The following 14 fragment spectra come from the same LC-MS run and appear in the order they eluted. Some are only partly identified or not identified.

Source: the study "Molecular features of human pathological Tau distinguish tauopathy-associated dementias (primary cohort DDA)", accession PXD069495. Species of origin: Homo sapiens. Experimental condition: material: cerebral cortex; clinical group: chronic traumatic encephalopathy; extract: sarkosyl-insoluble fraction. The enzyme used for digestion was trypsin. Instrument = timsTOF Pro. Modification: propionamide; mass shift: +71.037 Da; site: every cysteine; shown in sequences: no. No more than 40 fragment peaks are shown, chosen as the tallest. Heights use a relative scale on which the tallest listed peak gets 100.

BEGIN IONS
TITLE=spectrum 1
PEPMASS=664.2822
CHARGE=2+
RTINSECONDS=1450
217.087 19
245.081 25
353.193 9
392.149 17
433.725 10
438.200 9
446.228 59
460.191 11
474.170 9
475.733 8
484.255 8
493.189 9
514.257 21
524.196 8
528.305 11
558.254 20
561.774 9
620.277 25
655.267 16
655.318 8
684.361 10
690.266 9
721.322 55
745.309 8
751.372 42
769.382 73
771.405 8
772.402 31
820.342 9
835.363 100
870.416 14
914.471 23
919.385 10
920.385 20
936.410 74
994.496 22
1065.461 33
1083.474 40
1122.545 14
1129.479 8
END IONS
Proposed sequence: DEFTNTCPSDK
Match confidence: 99%
Mass error: +7.6 ppm
Residues the ladder does not order: D1-E2, P8-K11
Peak assignments: 245.08 b2; 392.15 b3; 446.23 y4; 460.19 y8-NH3^2+; 474.17 CPSD internal; 493.19 b4; 620.28 y5; 655.27 p-H2O^2+; 690.27 b6-H2O; 721.32 y6; 835.36 y7; 919.39 y8-NH3; 936.41 y8; 1065.46 y9-H2O; 1083.47 y9

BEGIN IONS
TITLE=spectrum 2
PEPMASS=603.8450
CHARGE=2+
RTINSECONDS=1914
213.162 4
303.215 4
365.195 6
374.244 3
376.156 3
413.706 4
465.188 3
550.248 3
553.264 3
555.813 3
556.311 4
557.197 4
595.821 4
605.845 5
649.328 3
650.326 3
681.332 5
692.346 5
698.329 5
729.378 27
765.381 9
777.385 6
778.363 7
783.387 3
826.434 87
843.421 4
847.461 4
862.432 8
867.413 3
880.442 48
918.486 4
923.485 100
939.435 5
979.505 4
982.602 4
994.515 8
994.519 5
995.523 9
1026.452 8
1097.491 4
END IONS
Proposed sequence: VLAPPPEEVQK
Match confidence: 99%
Mass error: +8.2 ppm
Residues the ladder does not order: V1-L2, P6-E8, V9-K11
Peak assignments: 213.16 b2; 365.20 y6^2+; 374.24 y3; 729.38 y6; 826.43 y7; 923.49 y8; 994.52 y9

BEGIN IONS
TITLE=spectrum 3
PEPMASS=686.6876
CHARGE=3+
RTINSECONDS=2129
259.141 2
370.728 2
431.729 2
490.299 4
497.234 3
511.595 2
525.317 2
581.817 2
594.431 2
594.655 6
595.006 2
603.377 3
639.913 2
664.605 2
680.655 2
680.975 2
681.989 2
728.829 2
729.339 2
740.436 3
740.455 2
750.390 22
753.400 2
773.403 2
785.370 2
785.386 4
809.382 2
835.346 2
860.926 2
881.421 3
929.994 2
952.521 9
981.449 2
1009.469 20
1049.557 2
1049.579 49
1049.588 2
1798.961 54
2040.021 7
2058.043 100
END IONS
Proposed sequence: SGDPRPQAAEPPDHLTITR
Match confidence: 90%
Mass error: +5.8 ppm
Residues the ladder does not order: S1-D3, P4-R5, P6-A8, A9-E10, P12-D13, T16-R19
Peak assignments: 259.14 y2-NH3; 370.73 y6^2+; 490.30 y4; 497.23 PQAAE internal; 603.38 y5; 740.44 y6; 773.40 y14^2+; 809.38 b8; 952.52 y8; 1009.47 b10; 1049.58 y9; 1798.96 y16; 2058.04 p

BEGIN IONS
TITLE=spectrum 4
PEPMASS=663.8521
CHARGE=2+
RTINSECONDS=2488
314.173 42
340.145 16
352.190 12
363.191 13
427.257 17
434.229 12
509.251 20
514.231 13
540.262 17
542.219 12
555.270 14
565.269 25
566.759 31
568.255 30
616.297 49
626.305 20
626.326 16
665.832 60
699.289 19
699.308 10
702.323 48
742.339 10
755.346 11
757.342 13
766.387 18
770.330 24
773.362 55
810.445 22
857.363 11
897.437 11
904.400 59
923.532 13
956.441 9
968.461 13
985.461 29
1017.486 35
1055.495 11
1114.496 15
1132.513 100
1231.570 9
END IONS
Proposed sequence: SGMQIALNDHLK
Match confidence: 90%
Mass error: +10.2 ppm
Residues the ladder does not order: S1-Q4, A6-L7, N8-K12
Peak assignments: 626.33 y5; 810.45 y7; 923.53 y8

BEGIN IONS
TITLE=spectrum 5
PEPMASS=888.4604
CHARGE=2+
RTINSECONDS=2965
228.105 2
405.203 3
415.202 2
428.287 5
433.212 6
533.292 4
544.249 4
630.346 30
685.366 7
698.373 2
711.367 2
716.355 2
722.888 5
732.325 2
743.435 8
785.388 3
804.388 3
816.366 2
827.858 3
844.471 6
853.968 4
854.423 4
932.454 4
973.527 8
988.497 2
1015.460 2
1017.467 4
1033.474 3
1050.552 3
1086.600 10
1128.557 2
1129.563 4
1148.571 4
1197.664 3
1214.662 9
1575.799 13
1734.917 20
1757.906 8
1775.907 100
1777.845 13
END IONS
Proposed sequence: SIMTEQLETIPKEEK
Match confidence: 99%
Mass error: +2.2 ppm
Residues the ladder does not order: S1-I2, E13-K15
Peak assignments: 405.20 y3; 415.20 b4-H2O; 433.21 b4; 533.29 y4; 544.25 b5-H2O; 630.35 y5; 722.89 y12^2+; 743.44 y6; 785.39 b7-H2O; 844.47 y7; 932.45 b8; 973.53 y8; 1015.46 b9-H2O; 1033.47 b9; 1086.60 y9; 1128.56 b10-H2O; 1129.56 b10-NH3; 1214.66 y10; 1575.80 y13; 1775.91 p

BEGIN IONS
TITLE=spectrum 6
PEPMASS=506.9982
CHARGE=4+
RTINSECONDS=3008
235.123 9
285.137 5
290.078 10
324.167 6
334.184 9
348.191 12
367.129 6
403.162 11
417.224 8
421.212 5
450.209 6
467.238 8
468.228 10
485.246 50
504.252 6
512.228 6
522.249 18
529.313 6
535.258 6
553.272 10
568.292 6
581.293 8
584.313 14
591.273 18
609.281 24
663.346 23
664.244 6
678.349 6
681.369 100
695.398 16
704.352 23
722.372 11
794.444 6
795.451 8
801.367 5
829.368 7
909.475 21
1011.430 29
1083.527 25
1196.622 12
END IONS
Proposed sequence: GYPHLCSICDLPVHSNK
Match confidence: 99%
Mass error: +1.4 ppm
Residues the ladder does not order: G1-L5, C6-S7, S15-K17
Peak assignments: 290.08 CD internal; 324.17 VHS internal; 348.19 y3; 467.24 y4-H2O; 468.23 y4-NH3; 485.25 y4; 512.23 HLCS internal; 522.25 PHLC internal; 568.29 b5; 584.31 y5; 609.28 PHLCS internal; 663.35 y6-H2O; 681.37 y6; 722.37 PHLCSI internal; 794.44 y7; 801.37 a7; 829.37 b7; 909.48 y8; 1083.53 y9; 1196.62 y10

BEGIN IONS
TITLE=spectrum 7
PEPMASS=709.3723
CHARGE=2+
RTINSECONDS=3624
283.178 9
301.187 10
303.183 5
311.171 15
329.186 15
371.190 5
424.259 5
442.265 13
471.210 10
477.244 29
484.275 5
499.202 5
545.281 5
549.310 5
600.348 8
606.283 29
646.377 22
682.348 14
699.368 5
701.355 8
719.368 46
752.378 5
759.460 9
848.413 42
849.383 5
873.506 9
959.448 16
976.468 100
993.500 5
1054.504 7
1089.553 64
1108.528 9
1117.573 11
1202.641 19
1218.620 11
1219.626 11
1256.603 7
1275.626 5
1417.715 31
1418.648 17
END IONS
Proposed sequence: NTLIQELESSQR
Match confidence: 99%
Mass error: +6.5 ppm
Residues the ladder does not order: N1-T2, Q11-R12
Peak assignments: 301.19 a3; 303.18 y2; 311.17 b3-H2O; 329.19 b3; 371.19 IQE internal; 424.26 b4-H2O; 442.27 b4; 477.24 y4; 484.28 LIQE internal; 545.28 y9^2+; 606.28 y5; 682.35 b6-NH3; 699.37 b6; 701.36 y6-H2O; 719.37 y6; 848.41 y7; 959.45 y8-NH3; 976.47 y8; 1089.55 y9; 1202.64 y10

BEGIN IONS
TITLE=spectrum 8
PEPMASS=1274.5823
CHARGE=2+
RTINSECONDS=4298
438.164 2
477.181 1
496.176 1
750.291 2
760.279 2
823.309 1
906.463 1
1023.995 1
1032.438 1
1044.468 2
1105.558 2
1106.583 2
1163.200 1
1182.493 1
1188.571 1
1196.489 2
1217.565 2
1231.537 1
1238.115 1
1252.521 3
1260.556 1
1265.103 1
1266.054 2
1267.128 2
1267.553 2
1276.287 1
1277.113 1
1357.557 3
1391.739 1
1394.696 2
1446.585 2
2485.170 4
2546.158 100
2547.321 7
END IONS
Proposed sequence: DM[Oxidation]NQPSSSFFSISPTSNSSATIAR
Match confidence: 60%
Alternative assignments: anything else (prob. 40%)
Peak assignments: 906.46 y9; 1266.05 p-NH3^2+; 1357.56 b12; 1391.74 y14

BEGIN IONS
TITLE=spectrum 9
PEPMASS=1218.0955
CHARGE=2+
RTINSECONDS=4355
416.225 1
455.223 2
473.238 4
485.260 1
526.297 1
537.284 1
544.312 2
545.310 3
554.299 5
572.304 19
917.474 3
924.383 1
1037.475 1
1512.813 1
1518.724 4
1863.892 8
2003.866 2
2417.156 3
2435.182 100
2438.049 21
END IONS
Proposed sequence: GVSASAVPFTPSSPLLSCSQEGSR
Match confidence: 60%
Alternative assignments: anything else (prob. 40%)
Peak assignments: 455.22 b6-H2O; 473.24 b6; 544.31 a7; 554.30 b7-H2O; 572.30 b7; 917.47 b10; 924.38 y8; 1037.48 y9; 1518.72 y14; 1863.89 y17; 2435.18 p

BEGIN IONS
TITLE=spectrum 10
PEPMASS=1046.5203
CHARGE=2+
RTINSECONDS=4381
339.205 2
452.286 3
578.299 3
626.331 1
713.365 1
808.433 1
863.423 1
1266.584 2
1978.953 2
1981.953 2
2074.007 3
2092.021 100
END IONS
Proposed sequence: LPGAICSLTCGGADIGTAMAK
Match confidence: 90%
Mass error: +4.7 ppm
Residues the ladder does not order: P2-A4, T9-I15, G16-K21
Peak assignments: 339.21 b4; 452.29 b5; 578.30 y6; 626.33 b6; 713.37 b7; 808.43 b8-H2O; 1266.58 y13; 1978.95 y20; 2092.02 p

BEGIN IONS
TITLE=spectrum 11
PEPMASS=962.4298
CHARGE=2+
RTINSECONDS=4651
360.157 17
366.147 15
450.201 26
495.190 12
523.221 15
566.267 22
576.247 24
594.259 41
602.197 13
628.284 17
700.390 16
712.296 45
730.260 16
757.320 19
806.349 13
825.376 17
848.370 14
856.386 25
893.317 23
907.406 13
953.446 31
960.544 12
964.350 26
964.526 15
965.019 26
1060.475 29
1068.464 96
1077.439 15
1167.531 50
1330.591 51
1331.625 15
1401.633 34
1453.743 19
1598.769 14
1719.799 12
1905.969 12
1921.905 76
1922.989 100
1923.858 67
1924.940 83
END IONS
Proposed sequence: EVMYAYVDQLDFCEK
Match confidence: 99%
Mass error: +1.0 ppm
Residues the ladder does not order: E1-V2, D11-F12, C13-K15
Peak assignments: 360.16 b3; 366.15 MYA internal; 450.20 y3; 523.22 b4; 576.25 b5-H2O; 594.26 b5; 712.30 y5; 757.32 b6; 825.38 y6; 848.37 y13^2+; 856.39 b7; 953.45 y7; 1068.46 y8; 1167.53 y9; 1330.59 y10; 1401.63 y11

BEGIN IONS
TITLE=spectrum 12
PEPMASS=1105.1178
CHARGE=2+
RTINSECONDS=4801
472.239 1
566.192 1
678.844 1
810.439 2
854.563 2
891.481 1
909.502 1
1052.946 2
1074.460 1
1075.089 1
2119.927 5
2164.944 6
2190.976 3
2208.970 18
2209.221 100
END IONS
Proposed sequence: [Acetyl]-ASEKPLAAVTCTAPVNIAVIK
Match confidence: 60%
Alternative assignments: anything else (prob. 40%)
Peak assignments: 678.84 b13^2+; 810.44 b8; 891.48 b9-H2O; 909.50 b9; 2209.22 p

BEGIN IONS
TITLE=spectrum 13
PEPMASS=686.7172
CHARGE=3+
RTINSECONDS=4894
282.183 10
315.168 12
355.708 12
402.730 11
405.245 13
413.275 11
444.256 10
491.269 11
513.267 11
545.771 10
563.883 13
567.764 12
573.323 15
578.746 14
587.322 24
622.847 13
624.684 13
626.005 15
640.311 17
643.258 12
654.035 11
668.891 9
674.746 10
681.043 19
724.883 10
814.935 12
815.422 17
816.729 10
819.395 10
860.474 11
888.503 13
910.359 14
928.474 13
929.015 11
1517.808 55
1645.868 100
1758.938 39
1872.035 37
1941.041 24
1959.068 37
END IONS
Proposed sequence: VSLLQGDLSEKEASLLDLK
Match confidence: 90%
Mass error: +2.0 ppm
Residues the ladder does not order: G6-S9, E10-K11, E12-K19
Peak assignments: 282.18 b3-H2O; 413.28 b4; 573.32 y10^2+; 624.68 y17^3+; 681.04 p-NH3^3+; 888.50 y8; 1517.81 y14; 1645.87 y15; 1758.94 y16; 1872.04 y17; 1941.04 y18-H2O; 1959.07 y18

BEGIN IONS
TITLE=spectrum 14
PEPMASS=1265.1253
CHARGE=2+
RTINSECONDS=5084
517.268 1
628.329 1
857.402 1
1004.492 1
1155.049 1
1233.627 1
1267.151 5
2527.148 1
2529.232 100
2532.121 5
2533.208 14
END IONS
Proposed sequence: IPLQM[Oxidation]EELSTAVYSNDDLFISK
Match confidence: 60%
Alternative assignments: anything else (prob. 40%)
Peak assignments: 857.40 b7; 2529.23 p